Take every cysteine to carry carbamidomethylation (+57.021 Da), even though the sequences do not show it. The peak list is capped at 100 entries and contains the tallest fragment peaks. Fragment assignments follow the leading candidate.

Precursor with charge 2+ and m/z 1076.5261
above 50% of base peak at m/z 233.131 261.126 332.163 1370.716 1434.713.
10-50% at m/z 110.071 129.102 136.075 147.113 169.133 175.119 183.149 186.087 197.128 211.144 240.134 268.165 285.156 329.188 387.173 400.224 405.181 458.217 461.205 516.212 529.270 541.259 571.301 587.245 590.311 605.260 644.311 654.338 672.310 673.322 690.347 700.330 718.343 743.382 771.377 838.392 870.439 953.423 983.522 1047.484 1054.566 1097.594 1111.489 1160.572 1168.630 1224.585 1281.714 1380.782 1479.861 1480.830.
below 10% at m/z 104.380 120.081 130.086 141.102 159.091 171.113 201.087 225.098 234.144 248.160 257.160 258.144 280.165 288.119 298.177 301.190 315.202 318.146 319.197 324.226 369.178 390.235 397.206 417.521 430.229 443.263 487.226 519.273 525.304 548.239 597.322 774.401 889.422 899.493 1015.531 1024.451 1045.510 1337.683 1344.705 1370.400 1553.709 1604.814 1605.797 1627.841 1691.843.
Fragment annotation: y14 (1434.713), b2 (261.126), y14-CH4SO (1370.716), b3 (332.163), a2 (233.131), y11 (1111.489), b6 (605.260), y1-H2O (129.102), b4 (461.205), a7 (690.347), b7 (718.343), y12 (1224.585), y12-CH4SO (1160.572), y1 (147.113), y8 (838.392), b6-H2O (587.245), b6-CH4SO (541.259), b3-CH4SO (268.165), y6 (590.311), b2-CH4SO (197.128), b7-H2O (700.330), int(SGL-H2O) (240.134), y9 (953.423), y5 (519.273), int(PIISAD) (597.322), y1-NH3 (130.086), int(SGL) (258.144), y3-H2O (301.190), y2 (248.160), y17 (1691.843), y4 (390.235), y9-CH4SO (889.422), b4-CH4SO (397.206), y16 (1604.814), y17-CH4SO (1627.841), b5 (548.239), y3 (319.197), y10 (1024.451), int(LPI) (324.226), y15^2 (774.401), int(AES) (288.119)
Likeliest peptide: M(ox)LAESGLPIISADTM(ox)AEAATK
Probability correct: 99%
Other candidates: none in contention
Mods: oxidation on M1 and oxidation on M15
Mass error: -2.9 ppm
Share of listed intensity explained: 50%
Bond coverage: 17 of 20
From protein: Succinate--CoA ligase [ADP-forming] subunit beta (sucC, Q7WKM5)
Residues: 360-380
Species: Bordetella bronchiseptica
Precursor neutral mass: 2151.038 Da

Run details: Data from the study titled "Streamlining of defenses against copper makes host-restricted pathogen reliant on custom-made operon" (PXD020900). The sample under study is from Bordetella bronchiseptica. Sample details: material: cells; medium: Stainer-Scholte medium. For digestion, trypsin was used. Mass spectrometer used: Q Exactive.